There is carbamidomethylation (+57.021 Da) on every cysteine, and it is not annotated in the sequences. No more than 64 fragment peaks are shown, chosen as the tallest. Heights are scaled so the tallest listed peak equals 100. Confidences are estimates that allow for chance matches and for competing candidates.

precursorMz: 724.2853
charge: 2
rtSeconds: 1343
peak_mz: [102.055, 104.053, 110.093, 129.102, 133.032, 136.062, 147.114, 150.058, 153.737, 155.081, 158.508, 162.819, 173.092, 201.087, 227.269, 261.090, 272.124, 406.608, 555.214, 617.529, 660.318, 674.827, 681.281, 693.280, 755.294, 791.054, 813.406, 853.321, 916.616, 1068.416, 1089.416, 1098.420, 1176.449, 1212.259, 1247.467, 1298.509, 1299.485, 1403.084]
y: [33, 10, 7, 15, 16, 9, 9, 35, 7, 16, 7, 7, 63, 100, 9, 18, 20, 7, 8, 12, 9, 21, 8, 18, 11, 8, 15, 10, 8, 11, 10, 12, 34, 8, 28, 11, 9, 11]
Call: AEASSGDHPTDTEM, fairly confident, 90%
Chemical formula: C56H86N16O27S
Theoretical neutral mass: 1446.5569 Da
Error: -0.6 ppm
Intensity explained: 57%
Backbone bonds with an ion: 6 of 13
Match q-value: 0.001
Source protein: Peptidyl-prolyl cis-trans isomerase FKBP4 (FKBP4, Q02790)
Position in protein: 427-440
Measured neutral mass: 1446.556 Da
Ion assignments: imm. E at 102.055, imm. M at 104.053, y1 at 150.058, a2 at 173.092, b2 at 201.087, y2-H2O at 261.090, b3 at 272.124, y6 at 693.280, b8 at 755.294, b11 at 1068.416, y10 at 1089.416, y11 at 1176.449, b13 at 1298.509

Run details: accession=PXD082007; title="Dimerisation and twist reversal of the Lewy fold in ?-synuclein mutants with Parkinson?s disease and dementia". The sample is from Homo sapiens. Experimental condition: material: brain; extract: sarkosyl-insoluble fraction; method: label-free LC-MS/MS, Q Exactive Plus. Enzyme used for proteolysis: trypsin. Fragmentation type: HCD.